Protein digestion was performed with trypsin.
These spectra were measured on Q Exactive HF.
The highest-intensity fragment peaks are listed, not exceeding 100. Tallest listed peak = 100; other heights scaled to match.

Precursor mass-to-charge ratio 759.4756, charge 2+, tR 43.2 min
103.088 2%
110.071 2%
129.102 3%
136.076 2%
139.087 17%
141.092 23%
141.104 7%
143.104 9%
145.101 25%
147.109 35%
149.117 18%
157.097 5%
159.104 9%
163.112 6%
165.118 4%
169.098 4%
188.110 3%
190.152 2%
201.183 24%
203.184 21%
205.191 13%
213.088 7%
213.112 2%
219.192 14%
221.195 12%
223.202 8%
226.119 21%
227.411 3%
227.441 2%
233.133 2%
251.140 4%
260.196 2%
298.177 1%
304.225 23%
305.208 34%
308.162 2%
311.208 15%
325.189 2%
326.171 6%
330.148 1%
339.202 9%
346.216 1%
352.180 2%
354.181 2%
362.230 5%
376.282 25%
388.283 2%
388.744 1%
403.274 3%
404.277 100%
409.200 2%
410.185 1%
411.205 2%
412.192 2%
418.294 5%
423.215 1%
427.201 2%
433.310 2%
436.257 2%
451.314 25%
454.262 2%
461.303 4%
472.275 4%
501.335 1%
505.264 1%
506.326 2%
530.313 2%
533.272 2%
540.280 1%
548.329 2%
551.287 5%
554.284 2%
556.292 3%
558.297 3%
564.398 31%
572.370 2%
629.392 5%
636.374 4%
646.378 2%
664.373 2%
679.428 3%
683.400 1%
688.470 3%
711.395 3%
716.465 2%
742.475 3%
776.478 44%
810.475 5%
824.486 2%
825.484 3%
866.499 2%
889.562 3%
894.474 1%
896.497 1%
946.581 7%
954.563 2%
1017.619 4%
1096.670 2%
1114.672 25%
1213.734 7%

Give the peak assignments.
- internal PAG, 226.119
- internal LPD, 326.171
- internal PAGL, 339.202
- a1, 376.282
- y4^2, 388.744
- b1, 404.277
- y1, 451.314
- b2, 501.335
- y2, 564.398
- b3, 572.370
- b4, 629.392
- y3, 679.428
- b5, 742.475
- y4, 776.478
- y5, 889.562
- y6, 946.581
- b7, 954.563
- y7, 1017.619
- y8-H2O, 1096.670
- y8, 1114.672

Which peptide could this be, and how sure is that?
{"[iTRAQ8plex]-VPAGLPDLK[iTRAQ8plex]": "99%"}

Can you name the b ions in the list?
b1, b2, b3, b4, b5 and b7.

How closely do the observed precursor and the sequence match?
Calculated m/z 759.4792 implies an error of -4.7 ppm.